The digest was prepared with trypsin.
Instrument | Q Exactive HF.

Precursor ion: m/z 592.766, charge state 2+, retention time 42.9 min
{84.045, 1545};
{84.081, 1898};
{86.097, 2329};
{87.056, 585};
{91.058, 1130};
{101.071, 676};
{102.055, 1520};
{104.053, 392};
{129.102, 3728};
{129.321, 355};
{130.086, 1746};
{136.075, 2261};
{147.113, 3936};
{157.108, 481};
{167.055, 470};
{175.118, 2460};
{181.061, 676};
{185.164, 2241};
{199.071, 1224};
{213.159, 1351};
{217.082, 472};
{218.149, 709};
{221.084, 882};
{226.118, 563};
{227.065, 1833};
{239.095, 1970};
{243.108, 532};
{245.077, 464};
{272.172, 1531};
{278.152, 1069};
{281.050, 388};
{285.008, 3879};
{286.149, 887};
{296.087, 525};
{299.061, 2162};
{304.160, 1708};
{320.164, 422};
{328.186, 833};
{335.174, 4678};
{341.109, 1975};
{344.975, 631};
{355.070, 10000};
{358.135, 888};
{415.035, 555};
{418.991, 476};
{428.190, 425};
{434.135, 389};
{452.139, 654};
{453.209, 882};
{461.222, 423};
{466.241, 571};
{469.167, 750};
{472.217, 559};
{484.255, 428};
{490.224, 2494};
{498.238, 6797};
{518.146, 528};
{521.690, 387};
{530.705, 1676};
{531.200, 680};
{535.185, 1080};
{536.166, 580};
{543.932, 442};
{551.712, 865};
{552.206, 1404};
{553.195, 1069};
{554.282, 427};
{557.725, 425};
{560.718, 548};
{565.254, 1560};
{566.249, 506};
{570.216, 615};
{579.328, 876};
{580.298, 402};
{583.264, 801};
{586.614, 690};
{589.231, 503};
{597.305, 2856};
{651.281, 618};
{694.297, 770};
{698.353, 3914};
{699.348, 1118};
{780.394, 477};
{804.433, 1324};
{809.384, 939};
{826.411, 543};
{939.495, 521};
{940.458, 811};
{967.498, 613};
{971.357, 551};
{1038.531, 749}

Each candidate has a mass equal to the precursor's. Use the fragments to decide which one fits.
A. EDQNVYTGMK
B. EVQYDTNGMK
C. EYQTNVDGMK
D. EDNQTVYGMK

EDNQTVYGMK (D).

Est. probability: 99%
Ion assignments:
84.045	Imm-E-18
84.081	Imm-K-17
87.056	Imm-N
101.071	Imm-Q
102.055	a1
104.053	Imm-M
129.102	y1-18
130.086	y1-17
136.075	Imm-Y
147.113	y1
217.082	a2
227.065	b2-18
245.077	b2
278.152	y2
335.174	y3
341.109	b3-18
358.135	int. DNQ
469.167	b4-18
498.238	y4
570.216	b5-18
597.305	y5
698.353	y6
809.384	y7-17
826.411	y7
940.458	y8